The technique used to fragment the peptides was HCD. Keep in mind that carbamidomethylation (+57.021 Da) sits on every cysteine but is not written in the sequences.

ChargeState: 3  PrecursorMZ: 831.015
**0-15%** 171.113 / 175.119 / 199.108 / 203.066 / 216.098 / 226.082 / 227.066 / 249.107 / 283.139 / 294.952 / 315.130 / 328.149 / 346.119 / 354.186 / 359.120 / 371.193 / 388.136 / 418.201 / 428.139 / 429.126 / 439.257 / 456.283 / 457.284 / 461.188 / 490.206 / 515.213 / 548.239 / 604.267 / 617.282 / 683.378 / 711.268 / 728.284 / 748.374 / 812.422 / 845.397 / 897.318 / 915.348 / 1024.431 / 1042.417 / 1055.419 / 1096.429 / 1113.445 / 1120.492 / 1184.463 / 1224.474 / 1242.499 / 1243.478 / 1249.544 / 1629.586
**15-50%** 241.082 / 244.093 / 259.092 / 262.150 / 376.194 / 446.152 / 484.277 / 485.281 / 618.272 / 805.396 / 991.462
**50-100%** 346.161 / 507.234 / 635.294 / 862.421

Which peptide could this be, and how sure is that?
NEDSPGQGEQAEEEEGGIQMNSR, probability 99%

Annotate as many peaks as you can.
- 171.11: internal GI
- 175.12: y(1)+
- 203.07: internal DS
- 216.10: a(2)+
- 226.08: b(2)-H2O+
- 227.07: b(2)-NH3+
- 241.08: internal EE-H2O
- 244.09: b(2)+
- 259.09: internal EE
- 262.15: y(2)+
- 283.14: internal PGQ
- 315.13: internal QGE
- 359.12: b(3)+
- 376.19: y(3)+
- 388.14: internal EEE
- 428.14: b(4)-H2O+
- 429.13: b(4)-NH3+
- 446.15: b(4)+
- 490.21: y(4)-NH3+
- 507.23: y(4)+
- 617.28: y(5)-H2O+
- 618.27: y(5)-NH3+
- 635.29: y(5)+
- 728.28: b(7)+
- 748.37: y(6)+
- 805.40: y(7)+
- 845.40: y(8)-NH3+
- 862.42: y(8)+
- 897.32: b(9)-NH3+
- 991.46: y(9)+
- 1113.45: b(11)+
- 1224.47: b(12)-H2O+
- 1249.54: y(11)+